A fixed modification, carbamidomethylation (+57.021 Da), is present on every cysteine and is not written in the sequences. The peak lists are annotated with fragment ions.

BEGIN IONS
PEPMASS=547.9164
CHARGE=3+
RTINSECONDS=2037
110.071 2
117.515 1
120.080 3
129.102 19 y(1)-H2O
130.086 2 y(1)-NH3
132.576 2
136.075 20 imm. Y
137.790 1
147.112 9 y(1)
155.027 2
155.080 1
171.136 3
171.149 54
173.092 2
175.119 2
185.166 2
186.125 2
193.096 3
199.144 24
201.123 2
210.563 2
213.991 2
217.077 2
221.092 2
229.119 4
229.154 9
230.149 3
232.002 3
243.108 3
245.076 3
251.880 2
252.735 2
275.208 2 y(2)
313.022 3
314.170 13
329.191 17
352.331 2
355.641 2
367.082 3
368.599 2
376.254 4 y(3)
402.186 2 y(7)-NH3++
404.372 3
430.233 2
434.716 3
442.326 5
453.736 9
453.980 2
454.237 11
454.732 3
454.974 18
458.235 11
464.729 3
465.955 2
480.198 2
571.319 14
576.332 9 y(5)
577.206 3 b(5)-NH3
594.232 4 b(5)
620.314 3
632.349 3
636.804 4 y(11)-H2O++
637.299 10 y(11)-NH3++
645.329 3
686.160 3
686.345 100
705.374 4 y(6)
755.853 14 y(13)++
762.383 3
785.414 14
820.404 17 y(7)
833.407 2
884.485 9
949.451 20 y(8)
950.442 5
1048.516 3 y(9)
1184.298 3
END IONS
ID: MGYQNVEDEAETKK 99%
Chemical formula: C68H108N18O27S | Calculated monoisotopic mass: 1640.7352 Da | Explained intensity: 26% | Precursor neutral mass: 1640.727 Da | Order taken from the database: G2-N5, A10-E11

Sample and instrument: The sample originates from Homo sapiens. Dissociation method: HCD.